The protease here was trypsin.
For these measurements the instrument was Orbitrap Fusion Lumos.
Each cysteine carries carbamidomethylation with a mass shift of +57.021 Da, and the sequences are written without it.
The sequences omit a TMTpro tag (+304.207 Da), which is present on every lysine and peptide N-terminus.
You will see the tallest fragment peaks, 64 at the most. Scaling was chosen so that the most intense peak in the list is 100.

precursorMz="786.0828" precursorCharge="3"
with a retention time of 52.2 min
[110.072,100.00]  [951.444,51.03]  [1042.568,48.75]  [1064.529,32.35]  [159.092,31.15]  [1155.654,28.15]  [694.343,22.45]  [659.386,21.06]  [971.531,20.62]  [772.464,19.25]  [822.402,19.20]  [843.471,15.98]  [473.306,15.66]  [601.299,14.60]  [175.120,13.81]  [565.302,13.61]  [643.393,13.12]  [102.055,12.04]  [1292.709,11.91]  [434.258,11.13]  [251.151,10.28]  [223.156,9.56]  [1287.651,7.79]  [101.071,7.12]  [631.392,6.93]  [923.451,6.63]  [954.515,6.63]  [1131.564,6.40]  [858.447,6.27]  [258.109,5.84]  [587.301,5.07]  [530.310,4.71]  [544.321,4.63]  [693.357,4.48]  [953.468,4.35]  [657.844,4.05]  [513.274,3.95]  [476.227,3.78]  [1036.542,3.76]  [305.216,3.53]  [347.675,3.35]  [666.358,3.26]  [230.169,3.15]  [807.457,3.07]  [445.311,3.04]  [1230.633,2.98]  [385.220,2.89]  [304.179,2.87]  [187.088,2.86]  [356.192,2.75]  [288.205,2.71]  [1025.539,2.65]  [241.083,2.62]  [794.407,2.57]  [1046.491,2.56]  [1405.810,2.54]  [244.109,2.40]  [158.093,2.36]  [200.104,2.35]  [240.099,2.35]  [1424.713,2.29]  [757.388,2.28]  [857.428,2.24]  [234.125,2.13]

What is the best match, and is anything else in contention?
EMEQELHLAQAEIQNLR (confidence 0.99)

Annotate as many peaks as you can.
101.071  imm(Q)
102.055  imm(E)
110.072  imm(H)
158.093  y1-17
175.120  y1
200.104  int AQ
223.156  int LH-28
240.099  int EQ-18
251.151  int LH
258.109  int EQ
288.205  y2
305.216  intact tag
356.192  int IQN
385.220  y3-17
434.258  b1
530.310  y4
565.302  b2
601.299  b7^2
643.393  y5
657.844  b8^2
693.357  b9^2
694.343  b3
757.388  b10^2
794.407  a4
822.402  b4
843.471  y7
857.428  b12^2
923.451  a5
951.444  b5
971.531  y8
1025.539  y9-17
1042.568  y9
1064.529  b6
1155.654  y10
1292.709  y11

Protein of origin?
Coiled-coil domain-containing protein 136 (Ccdc136, Q3TVA9), residues 136 to 152.

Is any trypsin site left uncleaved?
Missed sites: 0.